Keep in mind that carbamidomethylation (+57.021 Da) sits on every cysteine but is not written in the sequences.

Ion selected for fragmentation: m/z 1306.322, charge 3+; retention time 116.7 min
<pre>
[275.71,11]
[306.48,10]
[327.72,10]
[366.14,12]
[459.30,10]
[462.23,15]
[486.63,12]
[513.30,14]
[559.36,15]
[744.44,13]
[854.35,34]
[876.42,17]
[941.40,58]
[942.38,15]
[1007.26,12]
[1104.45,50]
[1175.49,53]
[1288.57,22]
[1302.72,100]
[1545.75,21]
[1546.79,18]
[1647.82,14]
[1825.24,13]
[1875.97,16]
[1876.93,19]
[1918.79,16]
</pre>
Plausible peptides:
- SQQDTFLPHVECGTITLIGATTENPSFQVNAALLSR picked at isotope +1	0.30
- SQQDTFLPHVECGTITLIGATTEN[Deamidated]PSFQVNAALLSR	0.25
- none of these	0.45
Observed mass: 3915.944 Da (M+1 peak)
Labelled peaks (first sequence):
<pre>
[275.71,11] <?>
[306.48,10] <?>
[327.72,10] <?>
[366.14,12] <?>
[459.30,10] <?>
[462.23,15] <?>
[486.63,12] <?>
[513.30,14] <?>
[559.36,15] <y5>
[744.44,13] <y7>
[854.35,34] <?>
[876.42,17] <?>
[941.40,58] <?>
[942.38,15] <?>
[1007.26,12] <?>
[1104.45,50] <?>
[1175.49,53] <?>
[1288.57,22] <?>
[1302.72,100] <y12>
[1545.75,21] <?>
[1546.79,18] <?>
[1647.82,14] <?>
[1825.24,13] <?>
[1875.97,16] <y18>
[1876.93,19] <?>
[1918.79,16] <?>
</pre>

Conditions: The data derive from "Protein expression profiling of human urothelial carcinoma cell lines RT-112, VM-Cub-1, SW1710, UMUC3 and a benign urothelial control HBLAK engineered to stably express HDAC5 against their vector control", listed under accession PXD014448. Sampled organism(s): Homo sapiens. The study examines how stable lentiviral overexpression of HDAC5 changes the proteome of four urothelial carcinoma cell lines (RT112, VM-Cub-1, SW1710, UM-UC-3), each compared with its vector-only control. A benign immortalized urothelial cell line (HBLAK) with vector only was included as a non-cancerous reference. Sample details: strain: HBLAK; material: cultured cells; genotype: empty vector control; health: benign urothelial; medium: CnT-Prime epithelial culture medium. Protease for the digest: trypsin. Mass spectrometer Q Exactive, fragmentation HCD.